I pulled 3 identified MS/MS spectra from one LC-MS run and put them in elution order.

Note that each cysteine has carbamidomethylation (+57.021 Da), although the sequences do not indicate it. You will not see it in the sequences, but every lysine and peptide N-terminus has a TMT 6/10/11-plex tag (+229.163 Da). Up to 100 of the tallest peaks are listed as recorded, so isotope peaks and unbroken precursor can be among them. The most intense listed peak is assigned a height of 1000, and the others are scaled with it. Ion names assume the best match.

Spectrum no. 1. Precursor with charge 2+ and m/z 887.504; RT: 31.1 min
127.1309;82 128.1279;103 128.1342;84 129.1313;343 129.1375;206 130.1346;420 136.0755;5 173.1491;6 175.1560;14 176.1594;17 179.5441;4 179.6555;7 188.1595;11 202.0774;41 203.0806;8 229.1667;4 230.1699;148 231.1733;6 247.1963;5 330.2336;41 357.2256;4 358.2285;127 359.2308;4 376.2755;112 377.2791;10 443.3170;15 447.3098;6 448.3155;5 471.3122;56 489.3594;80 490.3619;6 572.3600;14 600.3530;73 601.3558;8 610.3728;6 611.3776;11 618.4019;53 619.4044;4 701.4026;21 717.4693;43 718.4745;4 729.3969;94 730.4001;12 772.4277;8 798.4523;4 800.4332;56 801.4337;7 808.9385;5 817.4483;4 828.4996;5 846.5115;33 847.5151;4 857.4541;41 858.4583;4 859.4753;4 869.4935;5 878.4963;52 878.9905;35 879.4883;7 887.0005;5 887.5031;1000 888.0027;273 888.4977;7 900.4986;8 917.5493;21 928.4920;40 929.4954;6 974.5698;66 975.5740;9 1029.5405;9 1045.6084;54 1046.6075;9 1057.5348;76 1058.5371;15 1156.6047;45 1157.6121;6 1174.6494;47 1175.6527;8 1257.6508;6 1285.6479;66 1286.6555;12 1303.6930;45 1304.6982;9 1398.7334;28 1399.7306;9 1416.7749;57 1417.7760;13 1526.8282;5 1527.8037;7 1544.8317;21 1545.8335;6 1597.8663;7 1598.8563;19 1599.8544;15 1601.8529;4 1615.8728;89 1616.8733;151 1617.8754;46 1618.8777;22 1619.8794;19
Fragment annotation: 887.50 = p++, 130.13 = reporter, 129.13 = reporter, 888.00 = p++ M+1, 129.14 = reporter, 230.17 = cleaved tag, 358.23 = b1, 376.28 = y1, 128.13 = reporter, 729.40 = b4, 128.13 = reporter, 127.13 = reporter, 489.36 = y2, 1057.53 = b8, 600.35 = b3, 1285.65 = b10, 974.57 = y7, 1416.77 = y11, 800.43 = b5, 471.31 = b2, 1045.61 = y8, 618.40 = y3, 878.50 = p-H2O++, 1174.65 = y9, 1156.60 = b9, 1303.69 = y10, 717.47 = y4, 330.23 = a1, 857.45 = b6, 928.49 = b7, 878.99 = p-H2O++ M+1, 846.51 = y5, 1398.73 = b11, 917.55 = y6, 701.40 = a4, 443.32 = a2, 1058.54 = b8 M+1, 572.36 = a3, 1417.78 = y11 M+1, 1286.66 = b10 M+1, 730.40 = b4 M+1, 377.28 = y1 M+1, 1304.70 = y10 M+1, 1046.61 = y8 M+1, 975.57 = y7 M+1, 1029.54 = a8, 1399.73 = b11 M+1, 1175.65 = y9 M+1, 900.50 = a7, 601.36 = b3 M+1, 888.50 = p++ M+2, 801.43 = b5 M+1, 879.49 = p-H2O++ M+2, 929.50 = b7 M+1, 1157.61 = b9 M+1, 1257.65 = a10, 231.17 = cleaved tag M+1, 490.36 = y2 M+1, 828.50 = y5-H2O, 718.47 = y4 M+1, 858.46 = b6 M+1, 619.40 = y3 M+1, 359.23 = b1 M+1, 847.52 = y5 M+1
Peptide: QLEEAGAEVELK
Certainty: 99%
Modified residues: only the fixed ones; Monoisotopic mass: 1772.9926 Da; Intensity explained: 88%; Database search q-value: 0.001

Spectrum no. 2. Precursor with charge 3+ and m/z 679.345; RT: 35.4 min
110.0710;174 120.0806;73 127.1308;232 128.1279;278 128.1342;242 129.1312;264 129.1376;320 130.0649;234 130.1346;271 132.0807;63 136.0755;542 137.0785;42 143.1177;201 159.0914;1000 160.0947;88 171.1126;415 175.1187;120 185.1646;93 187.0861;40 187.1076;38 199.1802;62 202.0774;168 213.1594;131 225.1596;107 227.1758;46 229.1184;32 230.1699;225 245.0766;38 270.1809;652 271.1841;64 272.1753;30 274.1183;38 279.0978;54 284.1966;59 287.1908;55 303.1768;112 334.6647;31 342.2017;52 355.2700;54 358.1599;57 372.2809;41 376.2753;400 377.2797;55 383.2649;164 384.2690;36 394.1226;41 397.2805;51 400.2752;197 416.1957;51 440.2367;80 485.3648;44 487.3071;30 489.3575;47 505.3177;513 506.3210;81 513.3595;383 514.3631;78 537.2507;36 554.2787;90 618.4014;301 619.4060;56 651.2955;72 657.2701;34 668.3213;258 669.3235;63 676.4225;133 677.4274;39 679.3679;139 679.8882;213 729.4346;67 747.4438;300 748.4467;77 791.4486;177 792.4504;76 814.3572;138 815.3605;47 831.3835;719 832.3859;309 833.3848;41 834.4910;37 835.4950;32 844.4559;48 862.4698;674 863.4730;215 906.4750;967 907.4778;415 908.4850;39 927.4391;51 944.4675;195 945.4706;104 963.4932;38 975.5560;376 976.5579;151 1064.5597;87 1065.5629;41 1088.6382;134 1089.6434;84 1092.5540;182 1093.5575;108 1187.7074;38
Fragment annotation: 159.09 = imm. W, 906.48 = b6, 831.38 = y6, 136.08 = imm. Y, 907.48 = b6 M+1, 513.36 = b3, 129.14 = reporter, 832.39 = y6 M+1, 128.13 = reporter, 130.13 = reporter, 129.13 = reporter, 668.32 = y5, 128.13 = reporter, 127.13 = reporter, 230.17 = cleaved tag, 400.28 = b2, 944.47 = y7, 1092.55 = b7, 791.45 = b5, 110.07 = imm. H, 814.36 = y6-NH3, 676.42 = b4, 175.12 = y1, 303.18 = y2, 1093.56 = b7 M+1, 945.47 = y7 M+1, 554.28 = y4, 160.09 = imm. W M+1, 1064.56 = a7, 440.24 = y3, 514.36 = b3 M+1, 792.45 = b5 M+1, 651.30 = y5-NH3, 669.32 = y5 M+1, 199.18 = int. LL-CO, 287.19 = b1, 279.10 = int. YD, 927.44 = y7-NH3, 416.20 = y6++, 815.36 = y6-NH3 M+1, 227.18 = int. LL, 485.36 = a3, 137.08 = imm. Y M+1, 394.12 = int. YDD, 372.28 = a2, 1065.56 = a7 M+1, 833.38 = y6 M+2, 908.49 = b6 M+2, 677.43 = b4 M+1, 537.25 = y4-NH3, 334.66 = y5++
Peptide: GLLYDDWIYNNHQR
Certainty: 99%
Modified residues: only the fixed ones; Monoisotopic mass: 2035.0115 Da; Intensity explained: 57%; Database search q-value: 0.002; From protein: Tricorn protease homolog (EU348_13715, A0A411DP80)

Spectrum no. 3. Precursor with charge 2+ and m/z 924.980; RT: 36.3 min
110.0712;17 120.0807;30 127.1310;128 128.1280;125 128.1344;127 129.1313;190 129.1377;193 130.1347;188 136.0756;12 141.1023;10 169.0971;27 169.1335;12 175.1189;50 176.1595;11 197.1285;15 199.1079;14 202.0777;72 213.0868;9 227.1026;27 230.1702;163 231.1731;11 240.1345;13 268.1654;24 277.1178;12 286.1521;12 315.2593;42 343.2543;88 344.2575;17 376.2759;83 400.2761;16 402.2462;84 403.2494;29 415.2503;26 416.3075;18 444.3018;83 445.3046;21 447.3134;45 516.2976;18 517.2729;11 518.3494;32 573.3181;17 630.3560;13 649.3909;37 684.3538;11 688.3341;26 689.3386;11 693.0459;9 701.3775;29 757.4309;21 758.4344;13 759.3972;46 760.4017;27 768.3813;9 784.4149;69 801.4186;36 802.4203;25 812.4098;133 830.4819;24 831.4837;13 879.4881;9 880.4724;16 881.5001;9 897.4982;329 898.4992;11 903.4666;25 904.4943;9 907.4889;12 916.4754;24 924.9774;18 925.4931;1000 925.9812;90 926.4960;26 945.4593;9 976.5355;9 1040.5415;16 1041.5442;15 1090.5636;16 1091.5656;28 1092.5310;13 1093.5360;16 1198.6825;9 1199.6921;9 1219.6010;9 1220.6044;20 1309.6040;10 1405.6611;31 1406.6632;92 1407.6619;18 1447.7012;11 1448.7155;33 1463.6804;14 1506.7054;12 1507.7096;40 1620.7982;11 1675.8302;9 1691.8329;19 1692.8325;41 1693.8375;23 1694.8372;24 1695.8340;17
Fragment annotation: 129.14 = reporter, 129.13 = reporter, 130.13 = reporter, 230.17 = cleaved tag, 127.13 = reporter, 128.13 = reporter, 128.13 = reporter, 343.25 = b1, 402.25 = y3, 444.30 = b2, 175.12 = y1, 759.40 = y6, 315.26 = a1, 1405.66 = y12, 120.08 = imm. F, 403.25 = y3 M+1, 760.40 = y6 M+1, 916.48 = p-NH3++, 757.43 = b5, 445.30 = b2 M+1, 924.98 = p++, 416.31 = a2, 344.26 = b1 M+1, 1093.54 = y9 M+1, 1090.56 = b8, 630.36 = y5, 758.43 = b5 M+1, 1092.53 = y9, 286.15 = y2-NH3, 1506.71 = y13, 231.17 = cleaved tag M+1, 517.27 = y4, 904.49 = b6, 1219.60 = b9, 945.46 = y8
Peptide: LTPSEFADEIDVQR
Certainty: 99%
Modified residues: only the fixed ones; Monoisotopic mass: 1847.9468 Da; Intensity explained: 39%; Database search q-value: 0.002

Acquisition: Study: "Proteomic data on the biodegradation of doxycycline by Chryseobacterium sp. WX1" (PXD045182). The sample material stems from Chryseobacterium sp. P567. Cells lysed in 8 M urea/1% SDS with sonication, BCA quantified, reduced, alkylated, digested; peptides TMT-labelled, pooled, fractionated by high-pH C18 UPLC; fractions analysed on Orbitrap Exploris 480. Sample conditions: strain: WX1; material: cells; time: 24 h; medium: doxycycline degradation medium. Proteins were proteolysed with trypsin. The instrument in this experiment was Orbitrap Exploris 480; ions were fragmented by HCD.